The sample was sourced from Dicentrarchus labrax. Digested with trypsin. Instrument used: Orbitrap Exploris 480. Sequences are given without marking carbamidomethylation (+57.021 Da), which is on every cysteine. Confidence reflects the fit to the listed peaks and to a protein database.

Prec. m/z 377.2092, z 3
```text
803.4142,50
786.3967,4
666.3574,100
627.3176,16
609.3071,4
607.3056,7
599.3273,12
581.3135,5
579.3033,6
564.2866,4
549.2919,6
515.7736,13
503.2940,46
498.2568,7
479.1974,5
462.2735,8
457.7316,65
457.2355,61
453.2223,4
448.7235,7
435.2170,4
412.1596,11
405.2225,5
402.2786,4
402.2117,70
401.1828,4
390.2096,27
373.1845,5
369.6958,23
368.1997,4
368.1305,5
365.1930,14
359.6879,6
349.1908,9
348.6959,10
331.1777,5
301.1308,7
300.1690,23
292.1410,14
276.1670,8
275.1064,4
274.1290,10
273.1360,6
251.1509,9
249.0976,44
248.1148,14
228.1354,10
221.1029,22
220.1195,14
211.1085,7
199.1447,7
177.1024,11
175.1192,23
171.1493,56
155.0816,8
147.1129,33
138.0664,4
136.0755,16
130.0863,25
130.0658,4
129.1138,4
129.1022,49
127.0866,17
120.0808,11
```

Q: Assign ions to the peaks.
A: 129.1138 (imm. R), 136.0755 (imm. Y), 171.1493 (a2), 175.1192 (y1), 199.1447 (b2), 228.1354 (int VQ), 273.1360 (int HY-CO), 276.1670 (y2), 301.1308 (int HY), 365.1930 (int VQH), 373.1845 (y3-NH3), 390.2096 (y3), 402.2117 (y6 2+), 457.2355 (y7-H2O 2+), 457.7316 (y7-NH3 2+), 503.2940 (y4), 515.7736 (y8 2+), 666.3574 (y5), 786.3967 (y6-NH3), 803.4142 (y6)

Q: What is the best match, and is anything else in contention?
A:
1) VVQHYLNTR (99%)